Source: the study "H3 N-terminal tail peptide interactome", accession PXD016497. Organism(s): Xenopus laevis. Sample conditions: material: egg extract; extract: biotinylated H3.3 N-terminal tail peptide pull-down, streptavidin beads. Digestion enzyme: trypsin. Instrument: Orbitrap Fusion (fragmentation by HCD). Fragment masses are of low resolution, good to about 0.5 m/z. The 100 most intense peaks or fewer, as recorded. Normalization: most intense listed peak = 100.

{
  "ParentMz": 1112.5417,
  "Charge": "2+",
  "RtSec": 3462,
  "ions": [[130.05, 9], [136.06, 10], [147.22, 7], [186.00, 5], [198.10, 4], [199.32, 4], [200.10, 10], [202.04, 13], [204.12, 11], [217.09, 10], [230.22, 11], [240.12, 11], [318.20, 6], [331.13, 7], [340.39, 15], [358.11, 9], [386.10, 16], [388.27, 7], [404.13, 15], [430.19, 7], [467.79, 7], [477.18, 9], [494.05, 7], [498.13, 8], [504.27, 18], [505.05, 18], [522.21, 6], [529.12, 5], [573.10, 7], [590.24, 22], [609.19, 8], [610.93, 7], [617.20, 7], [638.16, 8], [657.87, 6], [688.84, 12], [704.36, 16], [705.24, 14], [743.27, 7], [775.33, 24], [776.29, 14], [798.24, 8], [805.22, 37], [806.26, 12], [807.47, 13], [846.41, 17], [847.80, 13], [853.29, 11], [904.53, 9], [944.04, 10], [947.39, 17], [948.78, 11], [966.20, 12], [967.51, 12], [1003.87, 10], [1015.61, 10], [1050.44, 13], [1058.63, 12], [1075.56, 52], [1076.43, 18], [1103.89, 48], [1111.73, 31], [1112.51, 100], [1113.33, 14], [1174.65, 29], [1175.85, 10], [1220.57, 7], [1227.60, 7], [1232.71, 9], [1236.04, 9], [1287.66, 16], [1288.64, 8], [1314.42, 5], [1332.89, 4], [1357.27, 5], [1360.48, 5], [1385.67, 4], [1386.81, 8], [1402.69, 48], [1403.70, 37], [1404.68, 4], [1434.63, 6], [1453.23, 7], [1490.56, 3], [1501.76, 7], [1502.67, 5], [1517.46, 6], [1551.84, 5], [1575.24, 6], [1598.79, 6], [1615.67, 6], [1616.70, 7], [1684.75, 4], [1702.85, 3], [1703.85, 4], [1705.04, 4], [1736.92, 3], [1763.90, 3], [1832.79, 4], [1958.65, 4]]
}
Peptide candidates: {"QTYESNVDLVQTAANSVQEK": "99%"}
Modified residues: none; Formula: C93H150N26O37; Theoretical neutral mass: 2223.0655 Da; Precursor mass error: +1.5 ppm; Matched intensity: 48%; Backbone bonds with an ion: 15 of 19; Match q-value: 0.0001; Neutral mass: 2223.069 Da
Ion assignments: 130.05 = y1-NH3, 136.06 = immonium Y, 147.22 = y1, 202.04 = a2, 230.22 = b2, 404.13 = y3, 504.27 = b4-H2O, 522.21 = b4, 590.24 = y5, 609.19 = b5, 704.36 = y6, 775.33 = y7, 776.29 = y7 isotope, 805.22 = b7-NH3, 806.26 = b7-NH3 isotope, 846.41 = y8, 947.39 = y9, 1050.44 = b9, 1075.56 = y10, 1076.43 = y10 isotope, 1103.89 = precursor-H2O 2+, 1174.65 = y11, 1175.85 = y11 isotope, 1287.66 = y12, 1288.64 = y12 isotope, 1385.67 = y13-NH3, 1402.69 = y13, 1403.70 = y13 isotope, 1501.76 = y14, 1598.79 = y15-NH3, 1615.67 = y15, 1616.70 = b15-H2O, 1684.75 = y16-H2O, 1702.85 = y16, 1703.85 = b16-H2O, 1705.04 = b16-H2O isotope